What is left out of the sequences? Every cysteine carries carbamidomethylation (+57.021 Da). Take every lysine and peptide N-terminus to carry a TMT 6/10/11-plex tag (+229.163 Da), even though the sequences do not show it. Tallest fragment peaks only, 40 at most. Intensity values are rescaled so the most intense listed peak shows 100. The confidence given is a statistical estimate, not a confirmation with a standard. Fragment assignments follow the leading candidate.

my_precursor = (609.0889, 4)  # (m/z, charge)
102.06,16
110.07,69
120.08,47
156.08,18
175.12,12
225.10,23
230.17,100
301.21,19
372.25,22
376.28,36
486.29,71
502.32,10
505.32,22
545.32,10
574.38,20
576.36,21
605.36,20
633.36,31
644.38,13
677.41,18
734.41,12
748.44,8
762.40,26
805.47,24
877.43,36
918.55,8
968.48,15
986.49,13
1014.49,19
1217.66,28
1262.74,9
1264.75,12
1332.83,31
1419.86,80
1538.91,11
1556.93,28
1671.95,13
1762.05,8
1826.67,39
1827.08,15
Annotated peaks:
mz,ion
376.28,y1
505.32,y2
576.36,y3
677.41,y4
748.44,y5
805.47,y6
918.55,y7
1332.83,y9
1419.86,y10
1556.93,y11
1671.95,y12
301.21,b1
372.25,b2
486.29,b3
633.36,b4
762.40,b5
877.43,b6
1014.49,b7
1538.91,y11-18
605.36,a4
734.41,a5
986.49,a7
225.10,internal HS
502.32,internal SGK
102.06,E immonium
110.07,H immonium
120.08,F immonium
230.17,intact tag
Best hit: AANFEN(deam)HSGKLGATAEK, 99%
Modified residues: deamidation on N6 | Calculated monoisotopic mass: 2432.3268 Da | Precursor error: -0.1 ppm | Matched intensity: 81% | Bond coverage: 15 of 16 | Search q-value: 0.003 | Protein match: Vinculin (VCL, P18206) | Residues the ladder does not order: G9-K10

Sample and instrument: Material from Homo sapiens was analysed. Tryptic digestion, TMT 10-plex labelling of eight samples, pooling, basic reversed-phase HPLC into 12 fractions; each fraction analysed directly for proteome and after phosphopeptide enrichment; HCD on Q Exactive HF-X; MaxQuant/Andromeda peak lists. Conditions of this sample: strain: iPSC line with NKX2-1 GFP and SFTPC tdTomato reporters; material: iPSC-derived alveolar epithelial type 2 cells; genotype: doxycycline-inducible KRAS G12D in AAVS1; extract: whole proteome; tmt mix: doxycycline vs vehicle. Enzyme: trypsin. The mass spectrometer used for acquisition was Q Exactive HF-X. Where isotope peaks gave a fragment's charge, it was converted to its singly charged m/z.